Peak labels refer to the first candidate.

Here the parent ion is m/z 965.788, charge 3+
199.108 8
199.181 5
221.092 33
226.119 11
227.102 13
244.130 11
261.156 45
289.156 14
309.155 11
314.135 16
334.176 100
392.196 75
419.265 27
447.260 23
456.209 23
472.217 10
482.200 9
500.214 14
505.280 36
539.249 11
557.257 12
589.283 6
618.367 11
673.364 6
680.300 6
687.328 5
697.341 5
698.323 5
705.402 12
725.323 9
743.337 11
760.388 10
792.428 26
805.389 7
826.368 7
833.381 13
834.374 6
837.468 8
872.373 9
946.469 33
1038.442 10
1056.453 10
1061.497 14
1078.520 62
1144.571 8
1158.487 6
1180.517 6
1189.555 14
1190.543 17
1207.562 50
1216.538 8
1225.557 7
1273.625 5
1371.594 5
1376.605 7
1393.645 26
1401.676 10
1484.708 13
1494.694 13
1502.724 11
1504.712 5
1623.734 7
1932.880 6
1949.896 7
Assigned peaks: 261.156 = y2, 392.196 = y3, 505.280 = y4, 618.367 = y5, 705.402 = y6, 792.428 = y7, 1078.520 = y10, 1207.562 = y11, 1393.645 = y12, 1494.694 = y13, 1623.734 = y14, 1949.896 = y17, 221.092 = b2, 334.176 = b3, 447.260 = b4, 760.388 = b7, 946.469 = b8, 1144.571 = b10, 1401.676 = b12, 1502.724 = b13, 244.130 = y2-NH3, 1061.497 = y10-NH3, 1189.555 = y11-H2O, 1190.543 = y11-NH3, 1932.880 = y17-NH3, 1216.538 = y21-NH3++, 1484.708 = b13-H2O, 419.265 = a4, 199.108 = int(PT), 227.102 = int(PE), 314.135 = int(PES), 456.209 = int(PTQE), 472.217 = int(SWPT), 500.214 = int(PESW), 557.257 = int(PTQET), 743.337 = int(PTQETW)
Peptide: YGLLPESWPTQETWENGDSSLIMNK (prob. 0.99)
PTMs: none
Calculated monoisotopic mass: 2894.3433 Da
Bonds covered: 17 of 24
Protein: Zinc finger and BTB domain containing 10 (Zbtb10, E9Q8X5)
Location: 689-713
Taxon: Mus musculus

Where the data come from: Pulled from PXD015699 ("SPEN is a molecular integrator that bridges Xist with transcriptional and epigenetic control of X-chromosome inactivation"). This sample is of Mus musculus origin. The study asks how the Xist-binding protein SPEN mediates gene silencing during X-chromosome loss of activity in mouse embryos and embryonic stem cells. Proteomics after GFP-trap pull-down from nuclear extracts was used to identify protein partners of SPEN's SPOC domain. Recorded for this sample: material: nuclear extract; extract: GFP-trap immunoprecipitate. Digest: trypsin. Setup: Q Exactive HF-X, HCD.